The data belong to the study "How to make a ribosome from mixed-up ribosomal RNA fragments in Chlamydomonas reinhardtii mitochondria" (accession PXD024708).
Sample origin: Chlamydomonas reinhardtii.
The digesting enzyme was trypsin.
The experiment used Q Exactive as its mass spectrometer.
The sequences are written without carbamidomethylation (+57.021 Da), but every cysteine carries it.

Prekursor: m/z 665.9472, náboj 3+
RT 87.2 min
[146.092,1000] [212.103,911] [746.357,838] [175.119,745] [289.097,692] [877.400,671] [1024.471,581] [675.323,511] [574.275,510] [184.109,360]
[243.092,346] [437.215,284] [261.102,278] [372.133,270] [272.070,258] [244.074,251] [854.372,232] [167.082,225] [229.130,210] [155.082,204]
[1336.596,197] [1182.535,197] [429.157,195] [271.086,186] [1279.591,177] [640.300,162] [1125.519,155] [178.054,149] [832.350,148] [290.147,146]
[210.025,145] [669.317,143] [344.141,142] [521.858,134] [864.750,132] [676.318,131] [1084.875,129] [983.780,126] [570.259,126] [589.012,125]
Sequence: QCPNCGPGTFMATHFDR
Conf.: near certain
Mods: only the fixed ones; Chemical formula: C83H122N26O26S3; Precursor error: +0.6 ppm; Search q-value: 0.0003; Species: Chlamydomonas reinhardtii; Neutral mass: 1994.820 Da; Residues whose order the peaks leave open: Q1-C2, P3-G6
Fragment matches: 155.082 int(GP), 175.119 y1, 184.109 int(PN-CO), 212.103 int(PN), 261.102 a2, 271.086 b2-H2O, 272.070 b2-NH3, 289.097 b2, 290.147 y2, 372.133 int(CPN), 429.157 int(PNCG), 437.215 y3, 574.275 y4, 640.300 y11²⁺, 675.323 y5, 746.357 y6, 854.372 y15²⁺, 877.400 y7, 1024.471 y8, 1125.519 y9, 1182.535 y10, 1279.591 y11